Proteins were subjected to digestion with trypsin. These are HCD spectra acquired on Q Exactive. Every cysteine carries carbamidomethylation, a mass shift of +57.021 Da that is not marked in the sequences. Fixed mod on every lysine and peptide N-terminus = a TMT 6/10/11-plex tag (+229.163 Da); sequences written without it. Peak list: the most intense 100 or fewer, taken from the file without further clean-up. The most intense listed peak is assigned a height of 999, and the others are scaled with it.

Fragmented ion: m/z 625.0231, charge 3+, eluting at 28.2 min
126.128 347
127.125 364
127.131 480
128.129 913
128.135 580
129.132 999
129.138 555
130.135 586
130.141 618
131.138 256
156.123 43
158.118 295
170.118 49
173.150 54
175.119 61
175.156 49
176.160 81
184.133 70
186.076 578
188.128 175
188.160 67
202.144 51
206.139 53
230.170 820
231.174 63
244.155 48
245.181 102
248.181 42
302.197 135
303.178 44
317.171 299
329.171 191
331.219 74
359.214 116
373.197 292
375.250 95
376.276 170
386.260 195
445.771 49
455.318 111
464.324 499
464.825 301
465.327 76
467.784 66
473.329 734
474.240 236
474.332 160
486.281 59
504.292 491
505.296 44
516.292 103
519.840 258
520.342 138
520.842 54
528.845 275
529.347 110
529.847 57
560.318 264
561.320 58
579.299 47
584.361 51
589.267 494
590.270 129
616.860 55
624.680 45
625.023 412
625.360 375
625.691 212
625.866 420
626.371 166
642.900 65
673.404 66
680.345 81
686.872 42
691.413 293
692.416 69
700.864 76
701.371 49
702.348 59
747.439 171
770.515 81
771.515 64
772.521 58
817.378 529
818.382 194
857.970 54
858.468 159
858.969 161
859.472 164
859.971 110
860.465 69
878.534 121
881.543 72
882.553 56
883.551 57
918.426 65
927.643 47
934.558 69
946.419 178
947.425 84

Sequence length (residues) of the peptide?
It contains 10 residues.

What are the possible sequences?
EDDIDEPKPK
Estimated probability: 99%

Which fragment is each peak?
126.128 [reporter], 127.125 [reporter], 127.131 [reporter], 128.129 [reporter], 128.135 [reporter], 129.132 [reporter], 129.138 [reporter], 130.135 [reporter], 130.141 [reporter], 131.138 [reporter], 230.170 [intact tag], 231.174 [intact tag M+1], 331.219 [a1], 359.214 [b1], 376.276 [y1], 455.318 [y2-H2O], 464.324 [y4++], 464.825 [y4++ M+1], 465.327 [y4++ M+2], 473.329 [y2], 474.240 [b2], 474.332 [y2 M+1], 519.840 [y5-H2O++], 520.342 [y5-H2O++ M+1], 520.842 [y5-H2O++ M+2], 528.845 [y5++], 529.347 [y5++ M+1], 529.847 [y5++ M+2], 584.361 [internal EPK], 589.267 [b3], 590.270 [b3 M+1], 625.023 [precursor+++], 625.360 [precursor+++ M+1], 625.691 [precursor+++ M+2], 642.900 [y7++], 691.413 [y8-H2O++], 700.864 [b8++], 701.371 [b8++ M+1], 702.348 [b4], 817.378 [b5], 818.382 [b5 M+1], 918.426 [a6], 927.643 [y4], 946.419 [b6], 947.425 [b6 M+1]

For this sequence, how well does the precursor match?
We calculate m/z 625.0222, so the error is +1.4 ppm.